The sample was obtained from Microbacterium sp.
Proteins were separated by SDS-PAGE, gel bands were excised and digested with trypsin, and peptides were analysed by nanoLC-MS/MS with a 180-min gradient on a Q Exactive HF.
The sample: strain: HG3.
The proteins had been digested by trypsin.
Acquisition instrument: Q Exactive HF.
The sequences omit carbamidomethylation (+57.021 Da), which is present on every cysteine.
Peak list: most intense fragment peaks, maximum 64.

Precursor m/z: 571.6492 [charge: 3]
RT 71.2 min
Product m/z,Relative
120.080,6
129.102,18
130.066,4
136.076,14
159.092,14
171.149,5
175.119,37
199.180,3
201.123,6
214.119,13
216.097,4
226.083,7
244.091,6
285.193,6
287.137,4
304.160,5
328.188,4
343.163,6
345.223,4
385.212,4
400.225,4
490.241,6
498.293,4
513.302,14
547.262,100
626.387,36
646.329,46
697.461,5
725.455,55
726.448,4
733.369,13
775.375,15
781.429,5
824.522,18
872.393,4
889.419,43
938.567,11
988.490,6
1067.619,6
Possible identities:
  KGVDLLVVNEVGWER (99%)
Precursor error: +0.0 ppm
Explained intensity: 84%
Bond coverage: 12 of 14
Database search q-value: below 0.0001
Protein: Coenzyme A biosynthesis bifunctional protein CoaBC (coaBC, A0AAD3X4M1)
Neutral mass: 1711.926 Da
Order not fixed by the main ion series: K1-V3
Assigned peaks:
- 175.12: y(1)
- 304.16: y(2)
- 490.24: y(3)
- 547.26: y(4)
- 646.33: y(5)
- 775.38: y(6)
- 889.42: y(7)
- 988.49: y(8)
- 285.19: b(3)
- 400.23: b(4)
- 513.30: b(5)
- 626.39: b(6)
- 725.46: b(7)
- 824.52: b(8)
- 938.57: b(9)
- 1067.62: b(10)
- 287.14: y(2)-NH3
- 872.39: y(7)-NH3
- 697.46: a(7)
- 214.12: int(VN)
- 216.10: int(NE-CO)
- 226.08: int(NE-H2O)
- 244.09: int(NE)
- 328.19: int(VDL)
- 343.16: int(VNE)
- 159.09: immonium W